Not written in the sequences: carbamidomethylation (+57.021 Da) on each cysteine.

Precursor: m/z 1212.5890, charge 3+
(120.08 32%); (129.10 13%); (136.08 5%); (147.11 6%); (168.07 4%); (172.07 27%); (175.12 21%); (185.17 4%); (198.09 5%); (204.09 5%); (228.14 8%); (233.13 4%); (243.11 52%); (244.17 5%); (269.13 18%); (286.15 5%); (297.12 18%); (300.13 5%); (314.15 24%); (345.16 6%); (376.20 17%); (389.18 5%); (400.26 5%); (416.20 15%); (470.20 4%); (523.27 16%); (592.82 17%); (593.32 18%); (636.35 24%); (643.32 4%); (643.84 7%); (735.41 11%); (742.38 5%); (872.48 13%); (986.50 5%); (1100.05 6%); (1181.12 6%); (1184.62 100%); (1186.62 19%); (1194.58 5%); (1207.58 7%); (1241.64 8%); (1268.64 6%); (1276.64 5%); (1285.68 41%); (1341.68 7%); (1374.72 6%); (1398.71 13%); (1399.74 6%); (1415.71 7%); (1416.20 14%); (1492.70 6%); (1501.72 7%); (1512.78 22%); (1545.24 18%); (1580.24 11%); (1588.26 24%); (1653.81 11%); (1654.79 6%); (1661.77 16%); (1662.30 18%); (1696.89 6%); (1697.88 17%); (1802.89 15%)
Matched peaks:
y1+ +R	175.12
y3+ +SN	376.20
y4+ +F	523.27
y5+ +L	636.35
y6+ +V	735.41
y7+ +H	872.48
y8+ +N	986.50
y10+ +PT	1184.62
y10++	592.82
y11+ +T	1285.68
y13+ +NL	1512.78
y15+ +AI	1696.89
y24++	1341.68
y29++	1588.26
y30++ +F	1661.77
b2+ +GN	172.07
b3+ +A	243.11
b4+ +A	314.15
y11-NH3+	1268.64
y27-NH3++	1492.70
b4-NH3+	297.12
a4+	286.15
IN internal	228.14
F immonium	120.08
y10++ M+1	593.32
Best candidate: GNAAFSSGDFNSAVNHFTDAINLTPTNHVLFSNR
Confidence in the match: 0.90
Modifications: none; Molecular formula: C159H235N47O52; Precursor error: +7.2 ppm; Explained intensity: 62%; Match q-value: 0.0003; Measured neutral mass: 3634.745 Da; Order not fixed by the main ion series: G1-N2, S6-F10, N11-D19, A20-I21, N22-L23, P25-T26, S32-N33

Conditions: The biological material was derived from Arabidopsis thaliana. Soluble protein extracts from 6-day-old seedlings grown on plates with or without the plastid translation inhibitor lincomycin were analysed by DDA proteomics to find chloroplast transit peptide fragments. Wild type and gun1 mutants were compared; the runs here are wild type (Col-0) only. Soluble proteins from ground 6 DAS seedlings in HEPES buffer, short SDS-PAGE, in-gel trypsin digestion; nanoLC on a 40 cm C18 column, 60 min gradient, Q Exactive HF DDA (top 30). Conditions of this sample: strain: Col-0; genotype: wild type; material: seedlings (cotyledons); treatment: lincomycin; time: 6 days after sowing; extract: soluble protein fraction. Digested with trypsin.